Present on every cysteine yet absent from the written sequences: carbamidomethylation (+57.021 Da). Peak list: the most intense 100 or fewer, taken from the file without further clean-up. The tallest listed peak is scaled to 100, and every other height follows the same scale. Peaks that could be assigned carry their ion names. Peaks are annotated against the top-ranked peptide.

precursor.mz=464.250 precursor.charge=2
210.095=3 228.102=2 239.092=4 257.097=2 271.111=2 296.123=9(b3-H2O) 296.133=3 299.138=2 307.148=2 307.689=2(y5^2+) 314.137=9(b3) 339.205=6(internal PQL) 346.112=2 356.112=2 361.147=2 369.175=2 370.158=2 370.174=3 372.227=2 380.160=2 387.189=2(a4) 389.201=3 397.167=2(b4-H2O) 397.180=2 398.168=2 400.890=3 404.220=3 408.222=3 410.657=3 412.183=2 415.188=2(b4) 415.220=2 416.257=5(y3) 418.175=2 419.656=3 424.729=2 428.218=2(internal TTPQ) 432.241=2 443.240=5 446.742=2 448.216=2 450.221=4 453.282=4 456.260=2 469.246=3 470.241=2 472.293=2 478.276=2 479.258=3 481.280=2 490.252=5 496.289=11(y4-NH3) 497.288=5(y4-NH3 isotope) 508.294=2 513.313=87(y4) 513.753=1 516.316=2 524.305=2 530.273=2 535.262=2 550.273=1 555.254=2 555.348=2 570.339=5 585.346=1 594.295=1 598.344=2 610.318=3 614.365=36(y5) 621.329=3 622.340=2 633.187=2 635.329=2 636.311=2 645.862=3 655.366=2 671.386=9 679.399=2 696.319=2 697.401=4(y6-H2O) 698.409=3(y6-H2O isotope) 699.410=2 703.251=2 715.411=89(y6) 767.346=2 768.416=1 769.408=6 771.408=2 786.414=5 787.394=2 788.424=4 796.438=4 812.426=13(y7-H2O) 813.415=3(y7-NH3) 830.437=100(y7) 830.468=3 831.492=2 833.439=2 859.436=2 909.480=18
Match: PDTTPQLR
How sure: very high, 99%
Modified residues: none
Explained intensity: 64%
Bond coverage: 5 of 7
Source protein: Cysteine--tRNA ligase (cysS, Q57E65)
Position in protein: 2-9
Taxon: Brucella abortus
Precursor neutral mass: 926.485 Da
Order taken from the database: Q6-R8

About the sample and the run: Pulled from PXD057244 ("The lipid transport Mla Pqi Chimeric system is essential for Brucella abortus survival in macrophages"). The sample originates from Brucella abortus. The sample: material: cell lysate; extract: Strep-tag affinity pull-down of MpcA (MagStrep XT beads). Digested with trypsin. The mass spectrometer was timsTOF Pro.